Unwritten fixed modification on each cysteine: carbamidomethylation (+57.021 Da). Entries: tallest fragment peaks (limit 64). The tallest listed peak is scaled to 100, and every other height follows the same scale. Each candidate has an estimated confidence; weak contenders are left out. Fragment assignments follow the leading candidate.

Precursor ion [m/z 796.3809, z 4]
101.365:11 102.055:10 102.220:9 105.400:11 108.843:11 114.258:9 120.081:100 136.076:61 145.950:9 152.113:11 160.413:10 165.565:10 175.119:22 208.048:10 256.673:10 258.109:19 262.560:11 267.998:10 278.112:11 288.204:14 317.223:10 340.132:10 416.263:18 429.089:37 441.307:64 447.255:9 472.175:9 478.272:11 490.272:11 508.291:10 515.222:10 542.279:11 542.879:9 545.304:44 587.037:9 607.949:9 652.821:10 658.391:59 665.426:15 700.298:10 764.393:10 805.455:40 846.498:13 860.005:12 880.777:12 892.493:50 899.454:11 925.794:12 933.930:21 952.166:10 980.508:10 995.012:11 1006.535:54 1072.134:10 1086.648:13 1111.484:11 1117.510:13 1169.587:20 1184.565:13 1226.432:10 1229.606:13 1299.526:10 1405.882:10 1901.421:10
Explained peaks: 175.119 y1, 288.204 y2, 416.263 y3, 545.304 y4, 658.391 y5, 805.455 y6, 892.493 y7, 1006.535 y8, 1169.587 y9, 933.930 b17^2, 258.109 internal EQ, 278.112 internal YN, 102.055 imm. E, 120.081 imm. F, 136.076 imm. Y
Best hit: (carb)-GNKPDFHLAMPTEQAEGFYNSFLEQLR (confidence 0.90)
Mods: carbamylation on the N-terminus
Calculated monoisotopic mass: 3181.4927 Da
Mass error: +0.6 ppm
Taxon: Homo sapiens
Measured neutral mass: 3181.494 Da

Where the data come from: Sampled organism(s): Homo sapiens. The sample: clinical group: histologically normal; time: adult; material: platelets; extract: SDS-PAGE gel protein fractionation; method: gel fractionation, LTQ Orbitrap Velos; fraction: 14. Proteins were subjected to digestion with trypsin. The peptide ions were fragmented by HCD.